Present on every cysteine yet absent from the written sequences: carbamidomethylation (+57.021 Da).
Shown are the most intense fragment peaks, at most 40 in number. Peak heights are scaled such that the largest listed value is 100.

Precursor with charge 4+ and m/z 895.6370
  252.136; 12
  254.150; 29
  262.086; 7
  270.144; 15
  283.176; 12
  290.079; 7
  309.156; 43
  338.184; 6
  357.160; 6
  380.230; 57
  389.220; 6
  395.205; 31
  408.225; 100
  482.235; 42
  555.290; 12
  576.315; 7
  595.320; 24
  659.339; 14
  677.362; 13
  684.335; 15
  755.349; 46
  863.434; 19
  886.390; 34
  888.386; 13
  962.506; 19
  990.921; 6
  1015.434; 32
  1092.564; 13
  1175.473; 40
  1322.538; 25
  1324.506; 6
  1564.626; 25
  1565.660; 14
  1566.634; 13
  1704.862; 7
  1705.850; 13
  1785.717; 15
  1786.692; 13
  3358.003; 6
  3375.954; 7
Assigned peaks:
338.184,y2 +YR
395.205,y3 +G
482.235,y4 +S
595.320,y5 +L
755.349,y6 +C
886.390,y7 +M
1015.434,y8 +E
1175.473,y9 +C
1322.538,y10 +F
1564.626,y13 +GGQ
990.921,y17^2+
252.136,b3 +PGP
309.156,b4 +G
408.225,b5 +V
576.315,b7 +PA
677.362,b8 +T
863.434,b9 +W
962.506,b10 +V
380.230,a5
254.150,int. PGV
262.086,int. CT
270.144,int. PAT
290.079,int. CE
357.160,int. CPV
555.290,int. PATWV
684.335,int. PATWVE
Shortlist:
1. PGPGVPATWVESCTCPVGYGGQFCEMCLSGYR (0.99)
Elemental formula: C154H227N41O48S5
Calculated mass: 3578.5186 Da
Protein's organism: Homo sapiens
Neutral mass: 3578.519 Da

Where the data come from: The sample was sourced from Homo sapiens. Experimental condition: health: Merkel cell carcinoma; material: extracellular vesicles (exosomes) from cell culture; strain: MCC26. The enzyme used for digestion was trypsin. Fragmented using HCD.